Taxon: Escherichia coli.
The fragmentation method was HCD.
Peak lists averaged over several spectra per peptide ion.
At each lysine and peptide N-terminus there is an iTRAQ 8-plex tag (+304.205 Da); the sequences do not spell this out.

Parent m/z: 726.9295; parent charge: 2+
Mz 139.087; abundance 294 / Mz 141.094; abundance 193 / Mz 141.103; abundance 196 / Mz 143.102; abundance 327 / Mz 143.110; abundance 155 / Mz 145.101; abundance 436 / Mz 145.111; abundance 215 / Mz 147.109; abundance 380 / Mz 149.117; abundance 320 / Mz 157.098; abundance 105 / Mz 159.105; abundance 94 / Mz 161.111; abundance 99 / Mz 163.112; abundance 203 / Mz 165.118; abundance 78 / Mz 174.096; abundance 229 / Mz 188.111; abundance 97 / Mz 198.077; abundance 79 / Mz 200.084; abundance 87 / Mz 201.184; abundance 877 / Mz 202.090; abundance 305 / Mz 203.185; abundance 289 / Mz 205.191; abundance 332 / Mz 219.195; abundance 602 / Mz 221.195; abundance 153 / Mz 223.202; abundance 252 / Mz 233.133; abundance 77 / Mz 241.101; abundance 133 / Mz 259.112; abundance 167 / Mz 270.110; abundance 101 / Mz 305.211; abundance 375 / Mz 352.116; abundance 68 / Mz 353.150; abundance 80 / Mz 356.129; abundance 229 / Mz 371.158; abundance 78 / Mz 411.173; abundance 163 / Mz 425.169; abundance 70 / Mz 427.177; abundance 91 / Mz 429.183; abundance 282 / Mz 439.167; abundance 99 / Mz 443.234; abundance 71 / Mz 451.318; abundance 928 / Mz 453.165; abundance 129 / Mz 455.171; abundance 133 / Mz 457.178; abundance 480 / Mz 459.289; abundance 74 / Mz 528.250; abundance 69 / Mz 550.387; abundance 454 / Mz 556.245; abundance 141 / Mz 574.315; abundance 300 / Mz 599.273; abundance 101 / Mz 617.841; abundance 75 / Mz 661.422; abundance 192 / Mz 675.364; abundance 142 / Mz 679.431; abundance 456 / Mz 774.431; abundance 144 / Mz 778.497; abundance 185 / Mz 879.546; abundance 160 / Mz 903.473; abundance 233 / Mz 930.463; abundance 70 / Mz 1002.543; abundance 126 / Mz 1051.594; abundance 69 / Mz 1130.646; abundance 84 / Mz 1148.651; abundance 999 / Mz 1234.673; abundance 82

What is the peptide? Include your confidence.
PGDTVEVK (0.99)

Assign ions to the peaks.
451.32 -> y1 | 679.43 -> y3 | 550.39 -> y2 | 305.21 -> tag ion | 574.32 -> b3 | 903.47 -> b6 | 661.42 -> y3-18 | 778.50 -> y4 | 879.55 -> y5 | 774.43 -> b5 | 675.36 -> b4 | 1002.54 -> b7 | 459.29 -> b2 | 1051.59 -> y7

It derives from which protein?
Large ribosomal subunit protein bL19 (rplS, P0A7K6), residues 22 to 29.